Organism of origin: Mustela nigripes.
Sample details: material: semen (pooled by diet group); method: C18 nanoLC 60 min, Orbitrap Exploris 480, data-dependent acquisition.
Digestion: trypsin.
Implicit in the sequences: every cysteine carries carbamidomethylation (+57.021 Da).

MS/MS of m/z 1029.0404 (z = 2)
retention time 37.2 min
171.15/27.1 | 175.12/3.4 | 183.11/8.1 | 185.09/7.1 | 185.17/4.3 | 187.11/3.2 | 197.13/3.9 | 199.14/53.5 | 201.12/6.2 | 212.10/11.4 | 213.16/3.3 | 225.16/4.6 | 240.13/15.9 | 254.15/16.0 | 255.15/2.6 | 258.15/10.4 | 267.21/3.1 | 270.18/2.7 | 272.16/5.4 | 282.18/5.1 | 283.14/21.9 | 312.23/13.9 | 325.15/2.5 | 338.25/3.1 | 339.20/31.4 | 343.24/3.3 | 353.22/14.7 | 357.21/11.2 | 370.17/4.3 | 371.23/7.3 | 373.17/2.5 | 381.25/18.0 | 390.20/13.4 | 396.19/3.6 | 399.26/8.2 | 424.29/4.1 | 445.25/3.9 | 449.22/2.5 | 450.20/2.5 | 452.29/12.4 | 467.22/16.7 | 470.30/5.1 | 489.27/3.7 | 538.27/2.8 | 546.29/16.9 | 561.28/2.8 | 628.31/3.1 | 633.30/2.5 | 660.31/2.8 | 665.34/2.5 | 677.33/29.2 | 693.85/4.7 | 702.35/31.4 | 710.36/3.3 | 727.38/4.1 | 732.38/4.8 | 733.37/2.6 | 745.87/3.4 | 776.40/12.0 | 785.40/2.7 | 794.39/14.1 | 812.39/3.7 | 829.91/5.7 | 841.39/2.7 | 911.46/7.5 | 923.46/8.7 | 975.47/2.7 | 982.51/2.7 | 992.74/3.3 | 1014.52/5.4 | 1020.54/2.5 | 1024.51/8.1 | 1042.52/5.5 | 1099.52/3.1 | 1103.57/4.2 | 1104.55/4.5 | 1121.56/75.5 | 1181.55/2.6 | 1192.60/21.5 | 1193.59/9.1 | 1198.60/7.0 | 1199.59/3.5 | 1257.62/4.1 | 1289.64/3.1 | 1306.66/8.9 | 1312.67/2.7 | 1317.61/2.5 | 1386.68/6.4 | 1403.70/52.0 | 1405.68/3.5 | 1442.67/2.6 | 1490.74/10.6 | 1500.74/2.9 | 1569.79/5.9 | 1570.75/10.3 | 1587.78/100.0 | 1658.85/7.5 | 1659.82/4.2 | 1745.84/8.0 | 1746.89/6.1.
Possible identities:
1) VVISAPSPNAPTFVMGVNEK (confidence 99%)
Elemental formula: C92H149N23O28S
Calculated monoisotopic mass: 2056.0663 Da
Error: -0.0 ppm
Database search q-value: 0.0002
Source protein: Glyceraldehyde-3-phosphate dehydrogenase, testis-specific (GAPDHS, M3Y5V4)
Residues: 228-247
Neutral mass: 2056.066 Da
Residues the ladder does not order: N18-K20
Fragment annotation:
mz,ion
390.20,y3
489.27,y4
546.29,y5
677.33,y6
776.40,y7
923.46,y8
1024.51,y9
1121.56,y10
561.28,y10²⁺
1192.60,y11
1306.66,y12
1403.70,y13
702.35,y13²⁺
1490.74,y14
745.87,y14²⁺
1587.78,y15
794.39,y15²⁺
1658.85,y16
829.91,y16²⁺
1745.84,y17
199.14,b2
312.23,b3
399.26,b4
470.30,b5
258.15,y2-H2O
373.17,y3-NH3
660.31,y6-NH3
1103.57,y10-H2O
1104.55,y10-NH3
1289.64,y12-NH3
1386.68,y13-NH3
693.85,y13-NH3²⁺
1569.79,y15-H2O
1570.75,y15-NH3
785.40,y15-H2O²⁺
381.25,b4-H2O
452.29,b5-H2O
171.15,a2
1020.54,parent-NH3²⁺
183.11,internal-IS-H2O
185.09,internal-PS
185.17,internal-VI-CO
201.12,internal-IS
212.10,internal-PN
213.16,internal-VI
254.15,internal-ISA-H2O
272.16,internal-ISA
283.14,internal-PNA
370.17,internal-SPNA
371.23,internal-VISA
396.19,internal-PSPN
445.25,internal-PTFV
467.22,internal-PSPNA
628.31,internal-PNAPTF
633.30,internal-PTFVMG